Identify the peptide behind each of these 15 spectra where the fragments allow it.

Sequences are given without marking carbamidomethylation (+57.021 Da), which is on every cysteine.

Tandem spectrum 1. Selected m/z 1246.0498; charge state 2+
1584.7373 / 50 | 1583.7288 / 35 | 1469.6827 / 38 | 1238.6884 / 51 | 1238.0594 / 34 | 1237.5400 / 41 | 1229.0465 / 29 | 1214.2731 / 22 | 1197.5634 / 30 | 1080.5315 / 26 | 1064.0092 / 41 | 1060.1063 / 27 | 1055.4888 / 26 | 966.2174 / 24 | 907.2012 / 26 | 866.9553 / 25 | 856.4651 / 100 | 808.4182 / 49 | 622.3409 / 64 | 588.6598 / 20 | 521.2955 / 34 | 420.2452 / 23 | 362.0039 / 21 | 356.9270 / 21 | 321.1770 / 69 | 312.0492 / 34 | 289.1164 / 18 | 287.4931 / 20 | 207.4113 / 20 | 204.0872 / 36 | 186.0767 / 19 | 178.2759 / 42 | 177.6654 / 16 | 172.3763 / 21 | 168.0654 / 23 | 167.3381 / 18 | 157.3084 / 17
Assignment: unknown

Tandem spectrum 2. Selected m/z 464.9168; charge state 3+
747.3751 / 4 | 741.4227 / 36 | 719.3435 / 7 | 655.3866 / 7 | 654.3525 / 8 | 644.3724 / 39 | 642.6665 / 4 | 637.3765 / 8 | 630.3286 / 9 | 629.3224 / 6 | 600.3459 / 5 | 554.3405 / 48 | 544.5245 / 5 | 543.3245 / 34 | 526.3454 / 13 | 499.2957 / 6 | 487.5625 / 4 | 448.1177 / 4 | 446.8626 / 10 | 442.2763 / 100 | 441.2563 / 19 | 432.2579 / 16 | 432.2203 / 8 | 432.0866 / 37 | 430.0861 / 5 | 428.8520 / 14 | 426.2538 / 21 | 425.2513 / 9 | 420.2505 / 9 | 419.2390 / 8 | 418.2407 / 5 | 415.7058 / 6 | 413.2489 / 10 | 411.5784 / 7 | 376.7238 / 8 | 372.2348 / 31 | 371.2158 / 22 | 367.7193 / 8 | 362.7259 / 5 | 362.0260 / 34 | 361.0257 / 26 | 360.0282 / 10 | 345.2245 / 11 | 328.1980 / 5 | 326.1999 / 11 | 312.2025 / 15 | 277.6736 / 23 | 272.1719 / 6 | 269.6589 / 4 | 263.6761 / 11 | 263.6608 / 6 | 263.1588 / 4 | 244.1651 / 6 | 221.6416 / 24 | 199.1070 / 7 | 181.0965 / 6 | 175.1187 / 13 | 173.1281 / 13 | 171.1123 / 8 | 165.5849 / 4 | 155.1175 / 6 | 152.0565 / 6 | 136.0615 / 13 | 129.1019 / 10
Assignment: RSKS[+79.9663]LPTTPGIR
Certainty: 90%
Other candidates: RS[+79.9663]KSLPTTPGIR (confidence 10%)
Modifications: phosphorylation on S4 | Calculated mass: 1391.7286 Da | Precursor mass error: -0.0 ppm | Share of listed intensity explained: 54% | Bonds covered: 7 of 11
Explained peaks for the leading candidate:
  171.1123 int. GI
  175.1187 y1
  181.0965 int. PT-H2O
  199.1070 int. PT
  221.6416 y4^2
  263.1588 y5-H2O^2
  277.6736 b5-H3PO4^2
  326.1999 b6-H3PO4^2
  328.1980 y3-NH3
  345.2245 y3
  371.2158 y7^2
  372.2348 b3
  376.7238 b7-H3PO4^2
  425.2513 y4-NH3
  432.2579 prec-H3PO4^3
  441.2563 b4-H3PO4
  442.2763 y4
  543.3245 y5
  554.3405 b5-H3PO4
  644.3724 y6
  741.4227 y7

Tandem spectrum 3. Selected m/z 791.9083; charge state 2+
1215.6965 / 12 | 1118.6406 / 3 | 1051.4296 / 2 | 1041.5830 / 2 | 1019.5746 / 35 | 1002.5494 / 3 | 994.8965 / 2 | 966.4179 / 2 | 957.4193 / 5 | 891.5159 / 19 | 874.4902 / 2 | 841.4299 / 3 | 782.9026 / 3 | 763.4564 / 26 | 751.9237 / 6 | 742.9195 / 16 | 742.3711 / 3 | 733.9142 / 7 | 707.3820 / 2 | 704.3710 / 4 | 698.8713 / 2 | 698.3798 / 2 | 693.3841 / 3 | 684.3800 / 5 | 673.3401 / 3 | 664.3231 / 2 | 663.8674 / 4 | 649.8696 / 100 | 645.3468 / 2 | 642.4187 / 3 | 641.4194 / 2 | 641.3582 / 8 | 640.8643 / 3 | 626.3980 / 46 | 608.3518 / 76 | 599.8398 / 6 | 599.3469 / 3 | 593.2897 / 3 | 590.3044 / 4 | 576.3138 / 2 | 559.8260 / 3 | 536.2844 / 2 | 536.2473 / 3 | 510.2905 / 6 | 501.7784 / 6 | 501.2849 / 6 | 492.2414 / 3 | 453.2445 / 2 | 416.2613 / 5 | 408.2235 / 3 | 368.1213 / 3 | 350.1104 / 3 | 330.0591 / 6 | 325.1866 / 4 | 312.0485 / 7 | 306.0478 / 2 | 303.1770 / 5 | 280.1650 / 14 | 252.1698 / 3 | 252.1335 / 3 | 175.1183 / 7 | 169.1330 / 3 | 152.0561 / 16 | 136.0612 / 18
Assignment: VST[+79.9663]PVQQHPLLQR
Certainty: 98%
Modifications: phosphorylation on T3 | Calculated mass: 1581.8028 Da | Precursor mass error: -0.5 ppm | Share of listed intensity explained: 71% | Bonds covered: 10 of 12
Explained peaks:
  175.1183 y1
  303.1770 y2
  325.1866 int. PVQ
  350.1104 b3-H2O
  368.1213 b3
  416.2613 y3
  453.2445 int. PVQQ
  501.7784 y8-NH3^2
  510.2905 y8^2
  559.8260 y9^2
  590.3044 int. PVQQH
  599.8398 y10-NH3^2
  608.3518 y10^2
  626.3980 y5
  649.8696 y11-H3PO4^2
  693.3841 y12-H3PO4^2
  742.3711 y12^2
  742.9195 prec-H3PO4^2
  763.4564 y6
  782.9026 prec-H2O^2
  874.4902 y7-NH3
  891.5159 y7
  957.4193 b8
  1002.5494 y8-NH3
  1019.5746 y8
  1118.6406 y9
  1215.6965 y10

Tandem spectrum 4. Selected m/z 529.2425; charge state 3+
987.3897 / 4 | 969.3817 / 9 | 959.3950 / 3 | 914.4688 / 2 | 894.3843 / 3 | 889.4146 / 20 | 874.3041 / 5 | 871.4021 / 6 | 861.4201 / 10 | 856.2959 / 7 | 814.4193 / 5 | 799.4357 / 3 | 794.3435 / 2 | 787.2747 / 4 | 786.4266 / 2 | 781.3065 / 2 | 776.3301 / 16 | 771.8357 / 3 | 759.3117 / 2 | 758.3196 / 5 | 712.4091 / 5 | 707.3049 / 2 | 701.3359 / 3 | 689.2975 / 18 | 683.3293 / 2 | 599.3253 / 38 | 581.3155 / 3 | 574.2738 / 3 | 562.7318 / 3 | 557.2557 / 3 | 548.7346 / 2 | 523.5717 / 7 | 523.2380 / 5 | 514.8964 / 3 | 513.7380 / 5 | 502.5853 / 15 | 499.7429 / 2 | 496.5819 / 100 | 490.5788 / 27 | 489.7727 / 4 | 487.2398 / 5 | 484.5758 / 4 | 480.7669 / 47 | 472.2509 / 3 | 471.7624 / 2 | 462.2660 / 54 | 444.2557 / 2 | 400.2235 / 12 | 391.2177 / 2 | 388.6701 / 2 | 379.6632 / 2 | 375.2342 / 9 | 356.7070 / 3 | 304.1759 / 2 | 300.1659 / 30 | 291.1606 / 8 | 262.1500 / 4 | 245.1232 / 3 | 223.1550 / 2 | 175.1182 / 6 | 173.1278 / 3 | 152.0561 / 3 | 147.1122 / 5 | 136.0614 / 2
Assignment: RFNS[+79.9663]SDSLHSLSR
Certainty: 80%
Other candidates: RFNSS[+79.9663]DSLHSLSR (confidence 20%)
Explained peaks for the leading candidate:
  175.1182 y1
  245.1232 y2-NH3
  262.1500 y2
  291.1606 y5-H2O^2
  300.1659 y5^2
  304.1759 b2
  356.7070 y6^2
  375.2342 y3
  388.6701 b7-H3PO4^2
  391.2177 y7-H2O^2
  400.2235 y7^2
  444.2557 y4-H2O
  462.2660 y4
  487.2398 b4-H3PO4
  496.5819 prec-H3PO4^3
  513.7380 b9-H3PO4^2
  523.2380 prec-H2O^3
  523.5717 prec-H2O^3 13C
  557.2557 b10-H3PO4^2
  562.7318 b9^2
  574.2738 b5-H3PO4
  581.3155 y5-H2O
  599.3253 y5
  689.2975 b6-H3PO4
  712.4091 y6
  776.3301 b7-H3PO4
  787.2747 b6
  799.4357 y7
  856.2959 b7-H2O
  874.3041 b7
  889.4146 b8-H3PO4
  914.4688 y8
  959.3950 a8
  969.3817 b8-H2O
  987.3897 b8

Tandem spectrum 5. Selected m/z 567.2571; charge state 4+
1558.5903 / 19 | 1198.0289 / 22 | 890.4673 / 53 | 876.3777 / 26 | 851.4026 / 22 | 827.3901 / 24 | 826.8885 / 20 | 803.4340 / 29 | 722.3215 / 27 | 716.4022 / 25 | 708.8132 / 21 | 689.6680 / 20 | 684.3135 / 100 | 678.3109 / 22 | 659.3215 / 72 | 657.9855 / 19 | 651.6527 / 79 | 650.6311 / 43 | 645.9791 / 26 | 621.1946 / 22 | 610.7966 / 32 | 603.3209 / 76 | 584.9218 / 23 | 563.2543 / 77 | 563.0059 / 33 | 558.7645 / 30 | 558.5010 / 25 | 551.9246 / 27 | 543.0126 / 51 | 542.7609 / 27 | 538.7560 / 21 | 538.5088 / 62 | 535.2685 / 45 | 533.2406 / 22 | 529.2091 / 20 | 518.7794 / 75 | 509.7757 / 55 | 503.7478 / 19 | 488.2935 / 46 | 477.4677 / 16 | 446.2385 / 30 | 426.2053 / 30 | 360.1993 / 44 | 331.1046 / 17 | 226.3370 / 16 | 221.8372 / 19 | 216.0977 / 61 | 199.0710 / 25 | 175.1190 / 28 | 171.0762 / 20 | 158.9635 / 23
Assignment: TNTAKHES[+79.9663]PSNESSLDKANR
Certainty: 90%
Other candidates: TNT[+79.9663]AKHESPSNESSLDKANR (confidence 5%)
Modifications: phosphorylation on S8 | Calculated mass: 2265.0023 Da | Precursor mass error: -1.3 ppm | Share of listed intensity explained: 54% | Bonds covered: 12 of 19
Explained peaks for the leading candidate:
  175.1190 y1
  199.0710 b2-NH3
  216.0977 b2
  360.1993 y3
  426.2053 b8-H3PO4^2
  488.2935 y4
  542.7609 prec-H3PO4^4
  543.0126 prec-H3PO4^4 13C
  558.7645 y10-NH3^2
  563.0059 prec-NH3^4
  563.2543 prec-NH3^4 13C
  603.3209 y5
  610.7966 y11^2
  650.6311 y17^3
  659.3215 y12^2
  684.3135 y18^3
  716.4022 y6
  722.3215 y19^3
  803.4340 y7
  826.8885 y15-H3PO4^2
  827.3901 y15-H3PO4^2 13C
  851.4026 b8-H3PO4
  890.4673 y8

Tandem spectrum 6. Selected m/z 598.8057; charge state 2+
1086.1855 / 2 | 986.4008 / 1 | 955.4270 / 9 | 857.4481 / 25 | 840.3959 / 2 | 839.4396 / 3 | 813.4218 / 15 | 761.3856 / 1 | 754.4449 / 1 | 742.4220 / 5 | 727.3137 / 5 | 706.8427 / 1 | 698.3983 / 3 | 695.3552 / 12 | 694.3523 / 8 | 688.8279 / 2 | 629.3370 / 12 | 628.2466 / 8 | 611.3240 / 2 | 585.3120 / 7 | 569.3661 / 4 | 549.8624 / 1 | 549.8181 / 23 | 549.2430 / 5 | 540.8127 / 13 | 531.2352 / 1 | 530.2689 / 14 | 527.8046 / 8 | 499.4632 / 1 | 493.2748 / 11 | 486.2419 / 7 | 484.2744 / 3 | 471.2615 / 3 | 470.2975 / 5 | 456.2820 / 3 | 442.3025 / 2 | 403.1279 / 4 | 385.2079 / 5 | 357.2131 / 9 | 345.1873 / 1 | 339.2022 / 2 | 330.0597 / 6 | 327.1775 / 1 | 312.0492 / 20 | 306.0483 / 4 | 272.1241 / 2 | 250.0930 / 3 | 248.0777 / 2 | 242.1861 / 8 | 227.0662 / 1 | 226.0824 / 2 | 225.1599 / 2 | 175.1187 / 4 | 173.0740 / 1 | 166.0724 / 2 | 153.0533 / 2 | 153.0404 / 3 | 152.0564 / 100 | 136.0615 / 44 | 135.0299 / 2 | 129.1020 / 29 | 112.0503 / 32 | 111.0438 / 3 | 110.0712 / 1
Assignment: LKDIVGQTS[+79.9663]R
Certainty: 65%
Other candidates: LKDIVGQT[+79.9663]SR (confidence 30%)
Explained peaks for the leading candidate:
  175.1187 y1
  225.1599 b2-NH3
  242.1861 b2
  339.2022 b3-H2O
  345.1873 y3-H3PO4
  357.2131 b3
  385.2079 int. DIVG
  442.3025 a4
  456.2820 int. KDIV
  470.2975 b4
  493.2748 y9-H3PO4^2
  530.2689 y5-H3PO4
  549.8181 prec-H3PO4^2
  569.3661 b5
  628.2466 y5
  629.3370 y6-H3PO4
  727.3137 y6
  742.4220 y7-H3PO4
  754.4449 b7
  840.3959 y7
  857.4481 y8-H3PO4
  955.4270 y8

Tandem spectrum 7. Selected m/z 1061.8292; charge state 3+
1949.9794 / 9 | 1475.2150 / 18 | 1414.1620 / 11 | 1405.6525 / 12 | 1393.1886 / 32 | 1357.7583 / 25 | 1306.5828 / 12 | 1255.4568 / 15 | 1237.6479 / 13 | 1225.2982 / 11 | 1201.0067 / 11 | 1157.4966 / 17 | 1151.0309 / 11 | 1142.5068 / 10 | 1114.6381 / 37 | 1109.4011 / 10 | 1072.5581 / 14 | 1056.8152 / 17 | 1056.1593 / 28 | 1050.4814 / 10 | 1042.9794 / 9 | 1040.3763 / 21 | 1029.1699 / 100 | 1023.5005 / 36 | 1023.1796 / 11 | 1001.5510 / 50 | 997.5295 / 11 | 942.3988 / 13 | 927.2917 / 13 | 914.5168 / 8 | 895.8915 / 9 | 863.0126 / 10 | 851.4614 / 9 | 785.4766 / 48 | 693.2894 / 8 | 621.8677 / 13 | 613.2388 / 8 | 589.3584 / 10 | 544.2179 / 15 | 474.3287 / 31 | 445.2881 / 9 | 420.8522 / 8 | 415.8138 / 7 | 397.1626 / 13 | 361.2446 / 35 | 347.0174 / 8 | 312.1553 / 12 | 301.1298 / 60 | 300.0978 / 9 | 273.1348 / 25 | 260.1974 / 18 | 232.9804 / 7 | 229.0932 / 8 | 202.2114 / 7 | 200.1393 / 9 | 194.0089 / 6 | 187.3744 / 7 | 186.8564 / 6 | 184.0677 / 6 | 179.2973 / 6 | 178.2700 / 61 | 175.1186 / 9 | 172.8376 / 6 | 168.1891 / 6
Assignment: HYNES[+79.9663]SELSQNNTEIDKLSEPVDITIK
Certainty: 50%
Other candidates: HYNESS[+79.9663]ELSQNNTEIDKLSEPVDITIK (confidence 50%)
Explained peaks for the leading candidate:
  229.0932 int. NN
  260.1974 y2
  273.1348 a2
  301.1298 b2
  312.1553 int. PVD
  361.2446 y3
  397.1626 b3-H2O
  474.3287 y4
  544.2179 b4
  589.3584 y5
  613.2388 b5-H3PO4
  621.8677 y11^2
  693.2894 b12-H3PO4^2
  785.4766 y7
  914.5168 y8
  927.2917 b7
  942.3988 b8-H3PO4
  1001.5510 y9
  1029.1699 prec-H3PO4^3
  1040.3763 b8
  1042.9794 b18-H3PO4^2
  1056.1593 prec-NH3^3
  1072.5581 y19^2
  1109.4011 b9-H2O
  1114.6381 y10
  1157.4966 b10-H3PO4
  1255.4568 b10
  1306.5828 b23-H3PO4^2
  1357.7583 y12
  1393.1886 y25-H3PO4^2

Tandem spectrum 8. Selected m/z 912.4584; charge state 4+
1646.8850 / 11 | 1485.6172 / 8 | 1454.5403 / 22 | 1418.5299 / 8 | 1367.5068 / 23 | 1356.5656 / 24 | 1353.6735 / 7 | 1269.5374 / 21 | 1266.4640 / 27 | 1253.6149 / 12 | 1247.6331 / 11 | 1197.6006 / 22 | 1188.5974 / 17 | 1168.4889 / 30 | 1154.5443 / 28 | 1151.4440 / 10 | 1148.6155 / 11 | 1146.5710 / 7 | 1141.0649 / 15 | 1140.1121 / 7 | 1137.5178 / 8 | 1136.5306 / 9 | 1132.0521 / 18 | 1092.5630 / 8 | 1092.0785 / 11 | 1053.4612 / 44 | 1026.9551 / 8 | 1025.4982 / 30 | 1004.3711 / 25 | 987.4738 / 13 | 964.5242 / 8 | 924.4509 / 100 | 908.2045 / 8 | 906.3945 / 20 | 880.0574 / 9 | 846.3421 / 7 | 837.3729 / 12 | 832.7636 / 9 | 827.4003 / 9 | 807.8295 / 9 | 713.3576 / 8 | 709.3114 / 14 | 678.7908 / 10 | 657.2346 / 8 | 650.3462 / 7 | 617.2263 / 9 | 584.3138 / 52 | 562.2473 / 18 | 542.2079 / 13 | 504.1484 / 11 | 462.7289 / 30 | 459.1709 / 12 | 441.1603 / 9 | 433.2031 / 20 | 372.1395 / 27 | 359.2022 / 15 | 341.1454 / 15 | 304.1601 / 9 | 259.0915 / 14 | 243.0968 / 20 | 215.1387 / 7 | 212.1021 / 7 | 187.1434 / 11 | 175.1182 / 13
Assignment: no peptide assigned

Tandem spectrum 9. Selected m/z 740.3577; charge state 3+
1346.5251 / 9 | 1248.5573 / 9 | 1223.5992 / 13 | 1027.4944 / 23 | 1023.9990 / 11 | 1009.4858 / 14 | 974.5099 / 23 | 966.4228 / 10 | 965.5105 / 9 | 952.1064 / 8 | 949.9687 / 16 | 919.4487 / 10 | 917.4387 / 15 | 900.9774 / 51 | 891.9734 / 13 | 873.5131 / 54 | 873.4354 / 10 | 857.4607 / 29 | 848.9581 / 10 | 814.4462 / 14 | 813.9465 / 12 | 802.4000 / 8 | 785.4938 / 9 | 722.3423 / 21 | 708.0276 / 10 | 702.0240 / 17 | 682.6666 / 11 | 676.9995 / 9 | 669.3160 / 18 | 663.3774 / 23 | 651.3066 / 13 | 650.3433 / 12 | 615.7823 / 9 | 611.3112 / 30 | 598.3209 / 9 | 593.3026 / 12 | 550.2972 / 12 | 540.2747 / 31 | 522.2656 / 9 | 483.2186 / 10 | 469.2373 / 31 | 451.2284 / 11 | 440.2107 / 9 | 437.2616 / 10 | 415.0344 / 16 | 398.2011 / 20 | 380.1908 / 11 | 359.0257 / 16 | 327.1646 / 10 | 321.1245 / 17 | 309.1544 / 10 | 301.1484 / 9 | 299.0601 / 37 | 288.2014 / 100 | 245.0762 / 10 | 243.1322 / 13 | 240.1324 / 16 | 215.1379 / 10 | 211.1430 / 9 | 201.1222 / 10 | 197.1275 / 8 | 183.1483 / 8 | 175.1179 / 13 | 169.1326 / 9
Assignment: [+42.0106]-MFSSSSRPS[+79.9663]KEPLLFDIR
Certainty: 50%
Other candidates: [+42.0106]-MFSSSS[+79.9663]RPSKEPLLFDIR (confidence 25%); [+42.0106]-MFSSS[+79.9663]SRPSKEPLLFDIR (confidence 20%)
Explained peaks for the leading candidate:
  175.1179 y1
  288.2014 y2
  321.1245 b2
  437.2616 y7^2
  550.2972 y4
  663.3774 y5
  682.6666 y17^3
  813.9465 y14-H3PO4^2
  814.4462 y14-H3PO4^2 13C
  857.4607 y15-H3PO4^2
  873.5131 y7
  900.9774 y16-H3PO4^2
  917.4387 b16-H3PO4^2
  949.9687 y16^2
  966.4228 b16^2
  974.5099 y17-H3PO4^2
  1248.5573 b11-H3PO4
  1346.5251 b11

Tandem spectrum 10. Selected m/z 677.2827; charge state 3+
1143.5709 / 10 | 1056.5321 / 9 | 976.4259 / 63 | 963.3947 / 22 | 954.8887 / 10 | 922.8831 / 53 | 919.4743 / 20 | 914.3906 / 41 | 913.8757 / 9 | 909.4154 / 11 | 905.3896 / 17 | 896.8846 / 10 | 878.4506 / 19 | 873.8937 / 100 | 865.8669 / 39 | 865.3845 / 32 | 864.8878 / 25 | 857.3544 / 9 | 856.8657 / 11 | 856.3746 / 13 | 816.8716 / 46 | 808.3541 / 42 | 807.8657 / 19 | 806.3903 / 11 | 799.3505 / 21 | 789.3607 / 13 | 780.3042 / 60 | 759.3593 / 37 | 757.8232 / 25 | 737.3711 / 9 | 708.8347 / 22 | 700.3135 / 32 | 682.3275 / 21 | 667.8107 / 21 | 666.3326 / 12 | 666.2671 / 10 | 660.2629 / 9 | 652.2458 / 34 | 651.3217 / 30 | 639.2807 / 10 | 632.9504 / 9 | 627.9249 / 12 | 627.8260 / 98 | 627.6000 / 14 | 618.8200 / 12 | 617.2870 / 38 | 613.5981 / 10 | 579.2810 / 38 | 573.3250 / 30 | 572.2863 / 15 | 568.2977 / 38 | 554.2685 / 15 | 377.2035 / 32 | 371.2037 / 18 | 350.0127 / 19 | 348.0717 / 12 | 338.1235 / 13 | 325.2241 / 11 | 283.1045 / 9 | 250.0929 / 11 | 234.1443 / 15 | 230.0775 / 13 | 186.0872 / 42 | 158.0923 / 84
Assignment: NANDTDSASHLS[+79.9663]AGTHHSK
Certainty: 90%
Modifications: phosphorylation on S12 | Calculated mass: 2028.8287 Da | Precursor mass error: -1.2 ppm | Share of listed intensity explained: 47% | Bonds covered: 9 of 18
Explained peaks:
  158.0923 a2
  186.0872 b2
  230.0775 int. ND
  234.1443 y2
  283.1045 b3-NH3
  371.2037 y3
  572.2863 y11-H3PO4^2
  651.3217 y13-H3PO4^2
  666.3326 y6
  700.3135 y13^2
  708.8347 y14-H3PO4^2
  737.3711 y7
  757.8232 y14^2
  759.3593 y15-H3PO4^2
  799.3505 y15-H2O^2
  806.3903 y8-H3PO4
  808.3541 y15^2
  816.8716 y16-H3PO4^2
  856.8657 y16-H2O^2
  857.3544 y16-NH3^2
  865.8669 y16^2
  873.8937 y17-H3PO4^2
  909.4154 y18-H3PO4^2
  913.8757 y17-H2O^2
  919.4743 y9-H3PO4
  922.8831 y17^2
  1056.5321 y10-H3PO4
  1143.5709 y11-H3PO4

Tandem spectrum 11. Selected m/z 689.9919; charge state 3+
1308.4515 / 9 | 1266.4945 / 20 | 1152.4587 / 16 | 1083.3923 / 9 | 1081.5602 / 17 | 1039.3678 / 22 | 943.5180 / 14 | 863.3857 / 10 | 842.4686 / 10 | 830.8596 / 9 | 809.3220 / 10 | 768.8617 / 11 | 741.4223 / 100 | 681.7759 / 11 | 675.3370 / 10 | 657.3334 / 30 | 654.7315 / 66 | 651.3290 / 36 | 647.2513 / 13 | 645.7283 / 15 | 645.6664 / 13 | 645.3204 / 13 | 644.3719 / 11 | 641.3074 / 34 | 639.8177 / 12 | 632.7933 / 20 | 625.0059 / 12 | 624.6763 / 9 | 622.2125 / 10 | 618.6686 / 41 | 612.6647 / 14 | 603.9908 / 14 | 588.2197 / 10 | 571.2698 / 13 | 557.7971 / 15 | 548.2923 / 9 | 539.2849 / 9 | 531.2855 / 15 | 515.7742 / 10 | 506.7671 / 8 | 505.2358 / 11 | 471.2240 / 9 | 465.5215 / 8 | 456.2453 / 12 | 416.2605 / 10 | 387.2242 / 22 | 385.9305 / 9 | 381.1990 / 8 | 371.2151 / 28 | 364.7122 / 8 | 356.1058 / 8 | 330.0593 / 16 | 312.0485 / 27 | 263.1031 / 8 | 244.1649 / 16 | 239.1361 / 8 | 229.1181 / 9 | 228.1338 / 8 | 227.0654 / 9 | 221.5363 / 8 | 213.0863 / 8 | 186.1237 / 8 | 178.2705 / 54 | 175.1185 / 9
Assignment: HSRPLS[+79.9663]IS[+79.9663]STTPLDLQR
Certainty: 50%
Other candidates: HSRPLS[+79.9663]ISS[+79.9663]TTPLDLQR (confidence 30%); HSRPLSIS[+79.9663]S[+79.9663]TTPLDLQR (confidence 10%)
Explained peaks for the leading candidate:
  175.1185 y1
  371.2151 y6^2
  381.1990 b3
  387.2242 b7-H3PO4^2
  416.2605 y3
  506.7671 y9-H2O^2
  515.7742 y9^2
  531.2855 y4
  644.3719 y5
  657.3334 prec-H3PO4^3
  741.4223 y6
  842.4686 y7
  943.5180 y8

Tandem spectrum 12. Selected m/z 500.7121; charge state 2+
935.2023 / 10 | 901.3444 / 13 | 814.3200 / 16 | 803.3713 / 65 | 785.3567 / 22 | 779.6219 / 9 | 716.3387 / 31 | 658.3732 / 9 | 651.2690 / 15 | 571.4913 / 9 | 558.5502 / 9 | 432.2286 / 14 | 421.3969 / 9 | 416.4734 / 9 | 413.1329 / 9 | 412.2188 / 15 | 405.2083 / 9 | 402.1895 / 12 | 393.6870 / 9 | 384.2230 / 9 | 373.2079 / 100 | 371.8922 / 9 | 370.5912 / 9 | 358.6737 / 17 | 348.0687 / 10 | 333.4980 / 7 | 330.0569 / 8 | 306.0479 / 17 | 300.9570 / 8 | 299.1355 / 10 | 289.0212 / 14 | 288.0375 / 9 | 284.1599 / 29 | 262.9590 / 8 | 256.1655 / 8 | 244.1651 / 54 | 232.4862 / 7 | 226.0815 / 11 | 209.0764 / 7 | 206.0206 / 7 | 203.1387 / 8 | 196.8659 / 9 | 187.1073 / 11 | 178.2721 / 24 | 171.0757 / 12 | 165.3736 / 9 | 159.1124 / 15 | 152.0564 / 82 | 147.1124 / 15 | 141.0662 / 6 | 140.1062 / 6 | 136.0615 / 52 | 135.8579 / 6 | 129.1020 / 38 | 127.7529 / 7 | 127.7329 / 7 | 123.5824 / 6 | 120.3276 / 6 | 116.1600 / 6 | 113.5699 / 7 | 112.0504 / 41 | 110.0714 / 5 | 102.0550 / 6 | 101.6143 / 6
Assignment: VSSS[+79.9663]QGMPK
Certainty: 60%
Other candidates: VSS[+79.9663]SQGMPK (confidence 35%)
Explained peaks for the leading candidate:
  129.1020 y1-H2O
  147.1124 y1
  159.1124 a2
  187.1073 b2
  244.1651 y2
  358.6737 y7-H3PO4^2
  402.1895 y8-H3PO4^2
  432.2286 y4
  716.3387 y7-H3PO4
  803.3713 y8-H3PO4
  814.3200 y7
  901.3444 y8

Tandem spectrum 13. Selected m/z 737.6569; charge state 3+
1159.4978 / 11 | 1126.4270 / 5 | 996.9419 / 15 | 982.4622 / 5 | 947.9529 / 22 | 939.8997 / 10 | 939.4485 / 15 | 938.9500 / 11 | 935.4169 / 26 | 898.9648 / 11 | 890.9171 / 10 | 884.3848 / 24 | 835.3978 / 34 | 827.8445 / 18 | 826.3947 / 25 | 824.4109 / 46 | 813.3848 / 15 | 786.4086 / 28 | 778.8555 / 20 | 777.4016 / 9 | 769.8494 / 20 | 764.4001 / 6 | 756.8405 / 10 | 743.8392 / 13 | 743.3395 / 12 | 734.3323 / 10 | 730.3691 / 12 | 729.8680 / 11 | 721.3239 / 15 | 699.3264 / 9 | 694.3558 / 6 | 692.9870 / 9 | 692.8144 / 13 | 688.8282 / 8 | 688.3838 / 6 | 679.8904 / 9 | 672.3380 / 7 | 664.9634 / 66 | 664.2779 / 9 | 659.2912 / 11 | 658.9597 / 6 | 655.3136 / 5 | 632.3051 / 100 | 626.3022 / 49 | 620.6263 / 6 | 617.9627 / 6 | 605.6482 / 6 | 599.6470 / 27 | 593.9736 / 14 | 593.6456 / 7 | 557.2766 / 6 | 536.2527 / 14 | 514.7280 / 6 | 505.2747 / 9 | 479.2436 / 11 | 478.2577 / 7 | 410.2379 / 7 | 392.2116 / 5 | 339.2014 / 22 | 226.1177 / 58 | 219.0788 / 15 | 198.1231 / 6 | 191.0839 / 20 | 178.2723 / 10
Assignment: MSPQLATS[+79.9663]RPAS[+79.9663]PTFSTGSK
Certainty: 90%
Other candidates: MSPQLAT[+79.9663]SRPAS[+79.9663]PTFSTGSK (confidence 10%)
Modifications: phosphorylation on S8 and phosphorylation on S12 | Calculated mass: 2209.9480 Da | Precursor mass error: +0.4 ppm | Share of listed intensity explained: 37% | Bonds covered: 7 of 19
Explained peaks for the leading candidate:
  191.0839 a2
  219.0788 b2
  339.2014 int. PQL
  392.2116 y4
  410.2379 int. PQLA
  479.2436 y5
  557.2766 b5
  664.9634 y18^3
  692.8144 y13-H3PO4^2
  743.3395 y14-H3PO4^2
  743.8392 y14-H3PO4^2 13C
  778.8555 y15-H3PO4^2
  824.4109 y8
  827.8445 y15^2
  835.3978 y16-H3PO4^2
  884.3848 y16^2
  939.8997 y17-NH3^2
  947.9529 y18-H3PO4^2
  996.9419 y18^2
  1159.4978 y11

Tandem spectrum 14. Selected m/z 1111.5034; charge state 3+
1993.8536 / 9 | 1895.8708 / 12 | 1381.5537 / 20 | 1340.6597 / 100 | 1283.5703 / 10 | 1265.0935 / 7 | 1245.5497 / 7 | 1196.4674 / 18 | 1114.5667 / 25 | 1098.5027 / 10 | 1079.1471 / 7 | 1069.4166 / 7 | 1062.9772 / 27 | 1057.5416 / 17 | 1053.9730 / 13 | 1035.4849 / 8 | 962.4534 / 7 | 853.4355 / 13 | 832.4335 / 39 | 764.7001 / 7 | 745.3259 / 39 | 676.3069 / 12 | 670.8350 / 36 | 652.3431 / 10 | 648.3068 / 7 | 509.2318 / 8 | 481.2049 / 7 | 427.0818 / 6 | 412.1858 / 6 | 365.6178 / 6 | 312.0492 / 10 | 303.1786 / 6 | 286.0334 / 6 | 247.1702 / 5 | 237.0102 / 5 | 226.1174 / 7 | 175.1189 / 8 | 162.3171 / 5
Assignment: not identified

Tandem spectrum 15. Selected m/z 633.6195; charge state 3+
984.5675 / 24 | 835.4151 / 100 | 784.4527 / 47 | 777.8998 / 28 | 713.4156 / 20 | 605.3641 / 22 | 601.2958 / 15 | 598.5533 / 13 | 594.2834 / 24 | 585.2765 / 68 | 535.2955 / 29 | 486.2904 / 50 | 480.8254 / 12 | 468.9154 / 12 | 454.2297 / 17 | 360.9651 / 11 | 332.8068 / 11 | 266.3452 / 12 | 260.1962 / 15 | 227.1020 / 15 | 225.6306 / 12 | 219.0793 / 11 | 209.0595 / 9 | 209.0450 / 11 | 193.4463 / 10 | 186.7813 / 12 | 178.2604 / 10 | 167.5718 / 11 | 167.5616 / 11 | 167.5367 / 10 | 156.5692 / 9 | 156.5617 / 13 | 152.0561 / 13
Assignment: no reliable match

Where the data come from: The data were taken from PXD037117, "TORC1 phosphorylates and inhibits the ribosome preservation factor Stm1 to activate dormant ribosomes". Species listed for the study: Saccharomyces cerevisiae and Homo sapiens. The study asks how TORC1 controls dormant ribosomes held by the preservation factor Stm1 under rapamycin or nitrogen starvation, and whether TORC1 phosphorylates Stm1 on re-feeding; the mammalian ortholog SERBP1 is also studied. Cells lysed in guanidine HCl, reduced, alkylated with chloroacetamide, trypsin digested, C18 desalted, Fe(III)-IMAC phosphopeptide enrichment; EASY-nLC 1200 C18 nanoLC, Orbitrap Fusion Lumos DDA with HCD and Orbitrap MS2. Run on Orbitrap Fusion Lumos.